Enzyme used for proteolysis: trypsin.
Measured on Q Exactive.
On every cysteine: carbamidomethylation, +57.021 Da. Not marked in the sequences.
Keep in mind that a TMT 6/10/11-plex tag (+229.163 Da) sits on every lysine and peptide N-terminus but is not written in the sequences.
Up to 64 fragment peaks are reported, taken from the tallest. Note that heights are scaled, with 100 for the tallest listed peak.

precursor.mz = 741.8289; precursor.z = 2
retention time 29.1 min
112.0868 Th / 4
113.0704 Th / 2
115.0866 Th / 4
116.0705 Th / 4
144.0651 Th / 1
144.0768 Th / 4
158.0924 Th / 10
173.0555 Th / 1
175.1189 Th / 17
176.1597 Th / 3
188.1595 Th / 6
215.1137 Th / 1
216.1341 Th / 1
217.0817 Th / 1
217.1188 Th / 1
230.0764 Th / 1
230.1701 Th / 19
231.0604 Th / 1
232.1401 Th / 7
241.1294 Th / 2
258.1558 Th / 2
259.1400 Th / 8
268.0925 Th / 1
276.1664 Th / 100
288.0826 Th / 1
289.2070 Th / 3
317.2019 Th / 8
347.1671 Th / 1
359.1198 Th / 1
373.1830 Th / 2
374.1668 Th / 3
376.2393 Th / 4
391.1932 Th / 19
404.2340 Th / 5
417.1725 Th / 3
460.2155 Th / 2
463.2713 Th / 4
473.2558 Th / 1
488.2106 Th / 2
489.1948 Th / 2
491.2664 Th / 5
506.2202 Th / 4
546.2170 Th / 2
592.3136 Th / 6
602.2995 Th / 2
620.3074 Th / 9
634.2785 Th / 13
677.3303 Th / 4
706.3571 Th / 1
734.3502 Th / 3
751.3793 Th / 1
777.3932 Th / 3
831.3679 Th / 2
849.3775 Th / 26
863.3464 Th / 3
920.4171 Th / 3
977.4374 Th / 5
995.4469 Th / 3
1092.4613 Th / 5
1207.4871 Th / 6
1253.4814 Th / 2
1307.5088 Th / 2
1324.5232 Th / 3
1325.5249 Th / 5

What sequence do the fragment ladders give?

Neutral precursor mass: 1481.643 Da, from m/z 741.8289 at charge 2+.

y series, read from the C-terminus, beginning at water plus a proton (19.018):
y1 175.1189: +156.1011 = R
y2 276.1664: +101.0475 = T
y3 391.1932: +115.0268 = D
y4 506.2202: +115.0270 = a gap consistent with D
y ion 634.2785: +128.0583 = a gap that could be Q, or A + G
y ion 863.3464: +229.0679 = a gap that could be D + N
Delta (MH+ - last y): 619.30 = a gap of unknown composition

Stepping through the b ions from the N-terminus, beginning from a proton (1.007):
b1 317.2019: +316.1946 = S with the terminal +229.16
b2 404.2340: +87.0321 = S
b3 491.2664: +87.0324 = S
b4 620.3074: +129.0410 = E
b5 677.3303: +57.0229 = G
b6 734.3502: +57.0199 = G
b7 849.3775: +115.0273 = D
b8 920.4171: +71.0396 = A
b9 977.4374: +57.0203 = G
b10 1092.4613: +115.0239 = a gap consistent with D
b11 1207.4871: +115.0258 = D
Mass difference, last b ion to MH+ minus H2O: 257.15 = a gap that could be R + T

That gives SSSEGGDAG[115.0239]DTR; these steps do not settle the rest.

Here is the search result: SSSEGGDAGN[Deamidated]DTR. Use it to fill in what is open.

115.0239 = N[Deamidated] (calculated 115.027)
Peptide mass: 1481.643 Da (calculated).

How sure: confident
Fragment ions: y(1) = 175.1189, y(2) = 276.1664, y(3) = 391.1932, y(4) = 506.2202, y(6) = 634.2785, y(9) = 863.3464, b(1) = 317.2019, b(2) = 404.2340, b(3) = 491.2664, b(4) = 620.3074, b(5) = 677.3303, b(6) = 734.3502, b(7) = 849.3775, b(8) = 920.4171, b(9) = 977.4374, b(10) = 1092.4613, b(11) = 1207.4871, y(1)-NH3 = 158.0924, y(2)-H2O = 258.1558, y(2)-NH3 = 259.1400, y(3)-H2O = 373.1830, y(3)-NH3 = 374.1668, y(4)-H2O = 488.2106, y(4)-NH3 = 489.1948, y(5)-NH3 = 546.2170, b(3)-H2O = 473.2558, b(4)-H2O = 602.2995, b(7)-H2O = 831.3679, a(1) = 289.2070, a(2) = 376.2393, a(3) = 463.2713, a(4) = 592.3136, a(6) = 706.3571, int GD = 173.0555, int SE = 217.0817, int GGD = 230.0764, int N[Deamidated]D = 231.0604, int GN[Deamidated]D = 288.0826, int EGGD = 359.1198, immonium R-NH3 = 112.0868, whole tag = 230.1701